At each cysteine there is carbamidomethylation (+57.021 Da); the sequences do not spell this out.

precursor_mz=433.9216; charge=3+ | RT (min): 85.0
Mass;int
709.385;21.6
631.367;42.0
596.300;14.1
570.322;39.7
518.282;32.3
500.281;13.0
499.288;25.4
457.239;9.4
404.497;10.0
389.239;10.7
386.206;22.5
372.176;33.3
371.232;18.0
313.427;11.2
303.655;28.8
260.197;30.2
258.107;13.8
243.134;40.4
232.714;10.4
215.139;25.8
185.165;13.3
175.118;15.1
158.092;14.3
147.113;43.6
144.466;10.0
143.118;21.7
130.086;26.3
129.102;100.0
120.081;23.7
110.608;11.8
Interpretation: KN(deam)AAIAVLEELK (strong)
Molecular formula: C58H102N14O19
Bond coverage: 8 of 11
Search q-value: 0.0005
From protein: Double-stranded RNA-binding protein Staufen homolog 1 (STAU1, O95793)
Location: 239-250
Neutral mass: 1298.743 Da
Residues whose order the peaks leave open: K1-A4
Matched peaks:
147.113: y1 +K
260.197: y2 +L
389.239: y3 +E
518.282: y4 +E
631.367: y5 +L
386.206: b4
499.288: b5 +I
570.322: b6 +A
129.102: y1-H2O
130.086: y1-NH3
371.232: y3-H2O
215.139: int. LE-CO
243.134: int. LE
258.107: int. N(deam)AA
372.176: int. LEE

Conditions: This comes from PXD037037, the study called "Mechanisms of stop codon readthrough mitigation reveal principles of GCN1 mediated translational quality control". Organisms in this study: Caenorhabditis elegans and Homo sapiens. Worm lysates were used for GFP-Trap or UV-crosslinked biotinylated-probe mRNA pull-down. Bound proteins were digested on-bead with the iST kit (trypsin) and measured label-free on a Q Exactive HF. The digestion used trypsin. MS/MS on Q Exactive HF, fragmentation by HCD.